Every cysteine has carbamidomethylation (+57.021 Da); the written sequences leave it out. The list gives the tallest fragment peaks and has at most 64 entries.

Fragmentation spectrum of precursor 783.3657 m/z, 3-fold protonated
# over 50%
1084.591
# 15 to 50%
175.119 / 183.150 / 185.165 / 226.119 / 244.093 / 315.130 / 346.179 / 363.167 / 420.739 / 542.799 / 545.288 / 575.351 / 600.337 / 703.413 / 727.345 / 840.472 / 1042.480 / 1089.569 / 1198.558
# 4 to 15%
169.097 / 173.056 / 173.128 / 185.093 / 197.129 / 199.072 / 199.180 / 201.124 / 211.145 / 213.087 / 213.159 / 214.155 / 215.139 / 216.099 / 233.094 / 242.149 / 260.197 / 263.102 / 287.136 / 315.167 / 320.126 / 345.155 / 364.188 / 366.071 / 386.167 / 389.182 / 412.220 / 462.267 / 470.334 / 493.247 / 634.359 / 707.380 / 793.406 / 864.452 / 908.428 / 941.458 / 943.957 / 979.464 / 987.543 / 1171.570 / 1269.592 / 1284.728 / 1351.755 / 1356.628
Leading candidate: FN[+0.9840]GAAADDGDESLPFHQLTSVR (prob. 98%)
Calculated monoisotopic mass: 2347.0717 Da | Precursor mass error: +1.5 ppm | Cleavages seen: 15 of 21 | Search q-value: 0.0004 | Protein match: Protein-tyrosine sulfotransferase A (tpst-1, O77081) | Protein positions: 39-60 | Observed mass: 2347.075 Da | Order taken from the database: F1-N2, G9-D10, S12-L13, T19-V21
Fragment annotation: 175.12: y1; 244.09: N[+0.9840]GA internal; 263.10: b2; 315.13: N[+0.9840]GAA internal; 320.13: b3; 412.22: y7-NH3^2; 420.74: y7^2; 462.27: y4; 542.80: y9^2; 575.35: y5; 703.41: y6; 707.38: y12^2; 793.41: y14^2; 840.47: y7; 908.43: y16^2; 943.96: y17^2; 979.46: y18^2; 987.54: y8; 1084.59: y9; 1284.73: y11

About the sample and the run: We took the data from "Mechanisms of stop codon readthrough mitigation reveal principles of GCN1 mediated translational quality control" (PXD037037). Species listed for the study: Caenorhabditis elegans and Homo sapiens. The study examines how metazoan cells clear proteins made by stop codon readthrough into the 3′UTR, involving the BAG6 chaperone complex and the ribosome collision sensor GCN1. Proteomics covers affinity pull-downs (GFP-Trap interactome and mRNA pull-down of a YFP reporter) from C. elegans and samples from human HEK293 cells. The protein sample was treated with trypsin for digestion. Peptides were fragmented with HCD and the spectra were recorded on Q Exactive HF.